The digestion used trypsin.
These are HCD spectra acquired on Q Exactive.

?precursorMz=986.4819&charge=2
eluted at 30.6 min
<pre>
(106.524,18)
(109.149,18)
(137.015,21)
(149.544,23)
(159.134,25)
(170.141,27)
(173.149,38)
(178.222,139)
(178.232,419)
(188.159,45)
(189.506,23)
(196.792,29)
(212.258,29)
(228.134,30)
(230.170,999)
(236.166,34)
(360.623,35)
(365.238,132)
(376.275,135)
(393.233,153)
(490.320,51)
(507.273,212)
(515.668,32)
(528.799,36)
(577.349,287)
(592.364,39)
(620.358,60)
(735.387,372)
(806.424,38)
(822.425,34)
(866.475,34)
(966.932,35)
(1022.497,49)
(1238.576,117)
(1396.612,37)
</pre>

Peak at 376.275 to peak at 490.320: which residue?
The observed gap, 114.045, agrees with the residue mass of asparagine (N), 114.043.

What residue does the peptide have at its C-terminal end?
Residue: lysine (K).

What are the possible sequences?
(tmt)-YNLDASEEEDSNK(tmt) (prob. 0.99)

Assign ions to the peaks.
228.134 is internal-NL | 230.170 is intact tag | 365.238 is a(1) | 376.275 is y(1) | 393.233 is b(1) | 490.320 is y(2) | 507.273 is b(2) | 577.349 is y(3) | 592.364 is a(3) | 620.358 is b(3) | 735.387 is b(4) | 806.424 is b(5) | 1022.497 is b(7)

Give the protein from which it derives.
Zinc finger Ran-binding domain-containing protein 2 (Zranb2, O35986), residues 183 to 195 (not unique: other genes encoding it, 1).

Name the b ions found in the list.
b1, b2, b3, b4, b5 and b7.

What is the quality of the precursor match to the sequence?
The computed m/z is 986.4810; the error is therefore +0.9 ppm.